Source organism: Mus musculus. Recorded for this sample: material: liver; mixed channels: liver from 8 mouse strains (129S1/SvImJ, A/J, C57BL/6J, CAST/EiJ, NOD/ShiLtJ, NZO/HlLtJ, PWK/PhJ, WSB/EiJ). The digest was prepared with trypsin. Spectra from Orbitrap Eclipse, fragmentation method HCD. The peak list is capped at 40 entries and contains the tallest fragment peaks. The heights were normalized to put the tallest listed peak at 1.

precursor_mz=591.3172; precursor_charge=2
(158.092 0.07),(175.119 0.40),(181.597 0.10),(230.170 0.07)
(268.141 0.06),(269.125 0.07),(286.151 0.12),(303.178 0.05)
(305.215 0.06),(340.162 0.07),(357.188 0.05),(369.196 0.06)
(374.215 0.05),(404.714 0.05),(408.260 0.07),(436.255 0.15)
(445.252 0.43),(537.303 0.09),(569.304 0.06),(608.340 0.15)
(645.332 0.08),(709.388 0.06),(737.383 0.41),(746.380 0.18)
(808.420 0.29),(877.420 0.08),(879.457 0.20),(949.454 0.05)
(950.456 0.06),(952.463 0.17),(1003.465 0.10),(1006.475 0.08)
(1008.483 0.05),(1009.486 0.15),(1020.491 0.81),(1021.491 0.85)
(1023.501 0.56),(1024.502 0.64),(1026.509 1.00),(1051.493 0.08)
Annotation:
175.119,y1+ +R
303.178,y2+ +Q
374.215,y3+ +A
445.252,y4+ +A
645.332,y6+ +AE
746.380,y7+ +T
436.255,b1+ +[TMTpro]-M
537.303,b2+ +T
608.340,b3+ +A
737.383,b4+ +E
808.420,b5+ +A
879.457,b6+ +A
158.092,y1-NH3+
286.151,y2-NH3+
357.188,y3-NH3+
408.260,a1+
709.388,a4+
305.215,tag ion
Plausible peptides: {"[TMTpro]-MTAEAAQR": "very high, 99%"}
PTMs: a TMTpro tag on the N-terminus | Formula: C42[13C]7H85N13[15N]2O16S | Matched intensity: 36% | Bond coverage: 7 of 7 | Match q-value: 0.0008 | From protein: Acetyl-CoA acetyltransferase, mitochondrial (Acat1, Q8QZT1) | Organism: Mus musculus | Precursor neutral mass: 1180.620 Da | Residues whose order the peaks leave open: none